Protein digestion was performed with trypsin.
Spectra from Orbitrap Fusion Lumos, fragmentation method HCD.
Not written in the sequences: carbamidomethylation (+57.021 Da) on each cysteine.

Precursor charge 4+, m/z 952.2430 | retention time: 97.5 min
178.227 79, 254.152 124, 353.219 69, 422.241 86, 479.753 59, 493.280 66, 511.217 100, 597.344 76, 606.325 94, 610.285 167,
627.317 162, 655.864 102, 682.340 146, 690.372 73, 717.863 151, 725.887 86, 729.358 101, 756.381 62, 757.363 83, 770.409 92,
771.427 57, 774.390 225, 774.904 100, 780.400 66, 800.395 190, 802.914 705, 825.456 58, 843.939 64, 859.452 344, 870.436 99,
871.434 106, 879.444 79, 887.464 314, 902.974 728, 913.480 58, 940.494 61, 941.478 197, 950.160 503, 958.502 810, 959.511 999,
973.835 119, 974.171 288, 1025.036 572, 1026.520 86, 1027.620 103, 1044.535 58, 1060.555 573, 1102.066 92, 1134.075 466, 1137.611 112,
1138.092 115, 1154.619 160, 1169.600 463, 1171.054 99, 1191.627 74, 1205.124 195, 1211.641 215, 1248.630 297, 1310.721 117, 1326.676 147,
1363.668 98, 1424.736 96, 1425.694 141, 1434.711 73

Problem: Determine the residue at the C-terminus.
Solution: Arginine [R].

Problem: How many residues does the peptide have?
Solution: 38 residues.

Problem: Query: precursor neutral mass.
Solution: Using (m/z − 1.00728) × 4, the mass is 3804.943 Da.

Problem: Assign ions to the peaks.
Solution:
597.344 y5
825.456 y7 +EV
1191.627 y10 +THQ
1363.668 y12 +GD
682.340 y12²⁺
1434.711 y13 +A
717.863 y13²⁺
802.914 y15²⁺ +GL
859.452 y16²⁺ +L
902.974 y17²⁺ +S
959.511 y18²⁺ +L
1025.036 y19²⁺ +M
1060.555 y20²⁺ +A
1134.075 y21²⁺ +M[+15.9949]
756.381 y21³⁺
1169.600 y22²⁺ +A
1205.124 y23²⁺ +A
1248.630 y24²⁺ +S
1326.676 y26²⁺ +GV
1424.736 y28²⁺ +PV
950.160 y28³⁺
973.835 y29³⁺ +A
627.317 b7
774.390 b8 +F
887.464 b9 +L
958.502 b10 +A
1154.619 b12 +PV
1211.641 b13 +G
1310.721 b14 +V
1102.066 y21-CH4SO²⁺
511.217 b6-NH3
610.285 b7-NH3
757.363 b8-NH3
870.436 b9-NH3
940.494 b10-H2O
941.478 b10-NH3
1137.611 b12-NH3
254.152 internal-PVG
353.219 internal-PVGV
871.434 b9-NH3 isotope
974.171 y29³⁺ isotope

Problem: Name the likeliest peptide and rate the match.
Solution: {"VGAADNVFLAPVGVSAAM[+15.9949]AMLSLGLAGDTHQEVHTALR": "98%"}

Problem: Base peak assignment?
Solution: m/z 959.511, ion y18²⁺, the last 18 residues (LSLGLAGDTHQEVHTALR), charge 2+.

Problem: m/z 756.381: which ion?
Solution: The m/z 756.381 peak is y21³⁺, meaning the last 21 residues (MAMLSLGLAGDTHQEVHTALR), charge 3+.